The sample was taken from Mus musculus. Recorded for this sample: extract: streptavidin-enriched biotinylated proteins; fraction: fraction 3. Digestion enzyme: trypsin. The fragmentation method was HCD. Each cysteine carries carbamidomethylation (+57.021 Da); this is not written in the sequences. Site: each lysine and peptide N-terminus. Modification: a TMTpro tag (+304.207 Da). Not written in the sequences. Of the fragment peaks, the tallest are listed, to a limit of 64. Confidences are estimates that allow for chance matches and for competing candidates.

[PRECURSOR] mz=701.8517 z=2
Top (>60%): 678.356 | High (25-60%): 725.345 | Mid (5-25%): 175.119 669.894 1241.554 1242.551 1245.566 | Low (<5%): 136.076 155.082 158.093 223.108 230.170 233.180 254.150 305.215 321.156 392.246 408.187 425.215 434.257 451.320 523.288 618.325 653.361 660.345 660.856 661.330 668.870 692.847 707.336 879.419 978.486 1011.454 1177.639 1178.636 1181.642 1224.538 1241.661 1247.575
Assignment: SMSDPGVSYR - confident, 99%
Chemical formula: C53[13C]7H96N14[15N]2O20S; Monoisotopic mass: 1401.6883 Da; Precursor mass error: +0.4 ppm; Intensity explained: 75%; Backbone bonds with an ion: 6 of 9; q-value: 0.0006; Stretches of unproven order: S3-D4, P5-G6, S8-Y9
Explained peaks: 678.356 y6+; 725.345 b4+; 175.119 y1+; 661.330 y6-NH3+; 392.246 b1+; 879.419 b6+; 978.486 b7+; 136.076 Imm-Y; 660.345 y6-H2O+; 692.847 precursor-H2O++; 408.187 y3-NH3+; 305.215 intact tag; 425.215 y3+; 254.150 int PGV; 155.082 int PG; 523.288 b2+; 707.336 b4-H2O+; 321.156 y2-NH3+; 1011.454 y9+; 158.093 y1-NH3+